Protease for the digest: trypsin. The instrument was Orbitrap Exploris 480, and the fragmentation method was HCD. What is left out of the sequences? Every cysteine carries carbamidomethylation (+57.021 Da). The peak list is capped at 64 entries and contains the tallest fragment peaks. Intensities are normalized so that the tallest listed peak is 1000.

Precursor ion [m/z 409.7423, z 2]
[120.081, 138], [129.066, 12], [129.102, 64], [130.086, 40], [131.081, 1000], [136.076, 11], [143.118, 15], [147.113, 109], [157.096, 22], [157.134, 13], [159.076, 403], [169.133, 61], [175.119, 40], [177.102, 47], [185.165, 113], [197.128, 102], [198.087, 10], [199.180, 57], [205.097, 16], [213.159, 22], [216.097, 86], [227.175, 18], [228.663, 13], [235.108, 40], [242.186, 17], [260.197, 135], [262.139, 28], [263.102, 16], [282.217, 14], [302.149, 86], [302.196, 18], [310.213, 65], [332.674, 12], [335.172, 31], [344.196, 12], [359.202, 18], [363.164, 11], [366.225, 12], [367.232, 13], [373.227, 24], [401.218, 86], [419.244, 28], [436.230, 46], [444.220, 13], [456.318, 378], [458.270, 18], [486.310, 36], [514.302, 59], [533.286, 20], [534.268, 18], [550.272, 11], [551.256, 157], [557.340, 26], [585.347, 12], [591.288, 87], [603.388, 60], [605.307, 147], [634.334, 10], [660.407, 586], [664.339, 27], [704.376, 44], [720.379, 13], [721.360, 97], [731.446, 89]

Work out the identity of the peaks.
147.113 y1+ +K | 260.197 y2+ +I | 456.318 y4+ +PV | 228.663 y4++ | 603.388 y5+ +F | 302.196 y5++ | 660.407 y6+ +G | 731.446 y7+ +A | 366.225 y7++ | 159.076 b2+ +SA | 216.097 b3+ +G | 363.164 b4+ +F | 129.102 y1-H2O+ | 130.086 y1-NH3+ | 242.186 y2-H2O+ | 198.087 b3-H2O+ | 131.081 a2+ | 335.172 a4+ | 129.066 AG internal | 169.133 PV-CO internal | 177.102 GF-CO internal | 185.165 VI-CO internal | 197.128 PV internal | 205.097 GF internal | 213.159 VI internal | 302.149 GFP internal | 310.213 PVI internal | 344.196 FPV internal | 401.218 GFPV internal | 120.081 immonium F

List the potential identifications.
SAGFPVIK - 99%

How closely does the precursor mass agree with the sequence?
With a calculated m/z of 409.7422, the error comes to +0.3 ppm.

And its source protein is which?
Succinate dehydrogenase iron-sulfur protein (BT_3055, Q8A399, Bacteroides thetaiotaomicron), residues 108 to 115 (shared; other genes: 3).

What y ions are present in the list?
y1, y2, y4, y5, y6 and y7.

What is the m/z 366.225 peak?
The signal at m/z 366.225 is annotated y7++: the last 7 residues (AGFPVIK), charge 2+.